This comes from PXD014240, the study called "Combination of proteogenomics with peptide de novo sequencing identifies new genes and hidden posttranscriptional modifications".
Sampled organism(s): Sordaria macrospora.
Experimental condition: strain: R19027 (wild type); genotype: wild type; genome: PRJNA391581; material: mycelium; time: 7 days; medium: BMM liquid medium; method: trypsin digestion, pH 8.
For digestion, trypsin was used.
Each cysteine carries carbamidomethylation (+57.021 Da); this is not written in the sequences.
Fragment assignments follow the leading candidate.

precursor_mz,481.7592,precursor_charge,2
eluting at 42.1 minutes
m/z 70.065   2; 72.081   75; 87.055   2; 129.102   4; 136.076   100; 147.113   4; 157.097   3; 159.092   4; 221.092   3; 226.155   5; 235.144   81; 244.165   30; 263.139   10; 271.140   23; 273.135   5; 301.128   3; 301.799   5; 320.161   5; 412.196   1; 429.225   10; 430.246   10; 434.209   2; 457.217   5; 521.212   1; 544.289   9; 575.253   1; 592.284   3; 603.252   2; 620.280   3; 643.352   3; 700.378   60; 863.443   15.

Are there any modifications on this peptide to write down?
No.

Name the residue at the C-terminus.
Lysine (K)

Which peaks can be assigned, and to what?
147.113 → y(1) +K
244.165 → y(2) +P
430.246 → y(3) +W
544.289 → y(4) +N
643.352 → y(5) +V
700.378 → y(6) +G
863.443 → y(7) +Y
263.139 → b(2) +VY
320.161 → b(3) +G
129.102 → y(1)-H2O
226.155 → y(2)-H2O
235.144 → a(2)
157.097 → int GV
221.092 → int YG
271.140 → int GVN
273.135 → int NW-CO
301.128 → int NW
457.217 → int GVNW
70.065 → immonium P
72.081 → immonium V
87.055 → immonium N
136.076 → immonium Y
159.092 → immonium W

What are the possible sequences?
VYGVNWPK - 0.99

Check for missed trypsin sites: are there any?
No site was missed.

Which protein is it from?
DUF292-domain-containing protein (SMACR_01828, A0A8S9A2Z4), residues 170 to 177.